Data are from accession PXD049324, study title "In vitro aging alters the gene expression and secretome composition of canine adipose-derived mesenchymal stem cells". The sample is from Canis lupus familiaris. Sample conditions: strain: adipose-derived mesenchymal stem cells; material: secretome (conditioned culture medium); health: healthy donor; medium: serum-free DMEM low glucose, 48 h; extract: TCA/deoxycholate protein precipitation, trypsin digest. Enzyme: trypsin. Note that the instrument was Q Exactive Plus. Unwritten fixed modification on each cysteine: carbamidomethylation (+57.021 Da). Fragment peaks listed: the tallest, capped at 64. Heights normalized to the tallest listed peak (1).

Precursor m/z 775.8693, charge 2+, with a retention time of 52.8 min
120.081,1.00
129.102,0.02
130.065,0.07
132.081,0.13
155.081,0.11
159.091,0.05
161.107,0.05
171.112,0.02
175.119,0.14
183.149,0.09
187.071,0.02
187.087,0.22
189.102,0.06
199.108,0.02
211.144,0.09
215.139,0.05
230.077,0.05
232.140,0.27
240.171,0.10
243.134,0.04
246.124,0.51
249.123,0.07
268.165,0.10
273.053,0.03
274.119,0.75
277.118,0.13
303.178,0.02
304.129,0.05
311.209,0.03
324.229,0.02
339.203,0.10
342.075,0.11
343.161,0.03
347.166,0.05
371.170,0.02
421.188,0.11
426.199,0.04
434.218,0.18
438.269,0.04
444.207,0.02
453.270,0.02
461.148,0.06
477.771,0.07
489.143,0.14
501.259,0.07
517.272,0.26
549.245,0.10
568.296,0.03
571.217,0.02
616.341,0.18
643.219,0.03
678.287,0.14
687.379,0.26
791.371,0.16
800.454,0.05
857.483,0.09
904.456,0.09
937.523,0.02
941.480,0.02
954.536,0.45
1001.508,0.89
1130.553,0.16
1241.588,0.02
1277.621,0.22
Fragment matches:
imm F 120.081
imm W 159.091
y1 175.119
internal PL-CO 183.149
internal PL 211.144
internal LE-CO 215.139
internal LE 243.134
a2 246.124
internal FE-CO 249.123
b2 274.119
internal FE 277.118
y2 303.178
internal PLL 324.229
b3 421.188
y3 434.218
internal EPLL 453.270
y8++ 501.259
y4 549.245
internal PLLED 568.296
y5 678.287
y6 791.371
y7 904.456
y8 1001.508
y9 1130.553
y10 1277.621
Suggested sequence: SWFEPLLEDMQR
Conf.: 0.99
Mods: none
Molecular formula: C70H103N17O21S
Precursor error: +0.3 ppm
Cleavages seen: 10 of 11
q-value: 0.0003
Measured neutral mass: 1549.724 Da
Residues whose order the peaks leave open: S1-W2